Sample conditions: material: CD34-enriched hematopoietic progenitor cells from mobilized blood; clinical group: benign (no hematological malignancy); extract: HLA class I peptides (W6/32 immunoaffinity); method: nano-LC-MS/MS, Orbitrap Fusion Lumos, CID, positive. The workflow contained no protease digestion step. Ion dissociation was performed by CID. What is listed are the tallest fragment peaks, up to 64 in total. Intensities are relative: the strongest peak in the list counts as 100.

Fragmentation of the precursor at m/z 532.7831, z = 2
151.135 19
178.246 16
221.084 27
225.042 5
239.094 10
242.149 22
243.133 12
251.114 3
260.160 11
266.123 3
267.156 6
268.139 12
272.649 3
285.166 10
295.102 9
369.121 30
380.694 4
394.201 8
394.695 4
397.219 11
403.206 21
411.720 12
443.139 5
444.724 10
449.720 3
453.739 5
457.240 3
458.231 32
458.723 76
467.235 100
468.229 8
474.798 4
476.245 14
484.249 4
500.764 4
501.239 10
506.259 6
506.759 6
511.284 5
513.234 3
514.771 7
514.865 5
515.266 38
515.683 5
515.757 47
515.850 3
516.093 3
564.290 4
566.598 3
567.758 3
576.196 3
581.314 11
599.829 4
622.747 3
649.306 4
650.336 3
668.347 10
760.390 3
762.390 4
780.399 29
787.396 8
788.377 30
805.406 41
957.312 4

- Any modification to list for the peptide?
  No, there is none to report.

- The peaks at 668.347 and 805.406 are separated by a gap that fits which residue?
  The spacing of 137.059 matches histidine (H), whose residue mass is 137.059.

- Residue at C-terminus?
  It is leucine or isoleucine (L/I).

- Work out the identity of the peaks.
  260.160 y2, 397.219 y3, 484.249 y4, 780.399 y7, 285.166 b2, 581.314 b5, 668.347 b6, 805.406 b7, 403.206 b7++, 467.235 b8++, 242.149 y2-H2O, 243.133 y2-NH3, 762.390 y7-H2O, 267.156 b2-H2O, 268.139 b2-NH3, 564.290 b5-NH3, 650.336 b6-H2O, 787.396 b7-H2O, 788.377 b7-NH3, 394.201 b7-H2O++, 394.695 b7-NH3++, 458.231 b8-H2O++, 458.723 b8-NH3++, 266.123 int. HQ, 649.306 int. PQASHQ

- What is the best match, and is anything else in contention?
  QRPQASHQL
Confidence in the match: secure, 99%

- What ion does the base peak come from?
  The identity of the m/z 467.235 peak is b8++: the first 8 residues (QRPQASHQ), charge 2+.